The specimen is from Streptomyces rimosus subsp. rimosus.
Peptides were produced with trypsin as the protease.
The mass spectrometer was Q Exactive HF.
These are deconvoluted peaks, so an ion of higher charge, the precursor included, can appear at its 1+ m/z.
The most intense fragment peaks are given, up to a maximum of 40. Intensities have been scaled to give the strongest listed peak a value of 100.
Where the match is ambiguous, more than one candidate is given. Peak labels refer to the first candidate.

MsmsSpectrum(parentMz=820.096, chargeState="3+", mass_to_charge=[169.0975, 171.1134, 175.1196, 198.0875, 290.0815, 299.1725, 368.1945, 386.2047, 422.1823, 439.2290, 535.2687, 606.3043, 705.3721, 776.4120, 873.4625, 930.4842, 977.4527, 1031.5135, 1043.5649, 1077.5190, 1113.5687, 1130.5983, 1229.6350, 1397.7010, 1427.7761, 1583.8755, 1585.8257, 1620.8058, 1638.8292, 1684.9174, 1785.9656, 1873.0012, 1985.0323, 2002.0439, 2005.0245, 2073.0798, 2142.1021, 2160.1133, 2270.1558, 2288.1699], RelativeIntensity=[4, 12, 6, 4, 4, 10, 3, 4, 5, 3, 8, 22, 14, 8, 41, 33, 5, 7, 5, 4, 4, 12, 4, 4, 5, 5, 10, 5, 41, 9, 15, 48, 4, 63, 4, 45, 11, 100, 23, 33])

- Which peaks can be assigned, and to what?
  175.1196	y1
422.1823	y3
535.2687	y4
606.3043	y5
705.3721	y6
776.4120	y7
873.4625	y8
930.4842	y9
1043.5649	y10
1130.5983	y11
1427.7761	y14
1583.8755	y15
1684.9174	y16
1785.9656	y17
1873.0012	y18
2002.0439	y19
2073.0798	y20
2160.1133	y21
2288.1699	y22
171.1134	b2
299.1725	b3
386.2047	b4
1031.5135	b10
1585.8257	b16
1113.5687	y11-NH3
1985.0323	y19-NH3
2142.1021	y21-H2O
2270.1558	y22-H2O
368.1945	b4-H2O
439.2290	b5-H2O
1397.7010	b14-H2O
1229.6350	precursor²⁺
169.0975	int PA

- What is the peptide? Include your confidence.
  AVQSAESTTRPTVSLGPAVALSC[Carbamidomethyl]R
Posterior probability: 99%
Alternative assignments: nothing close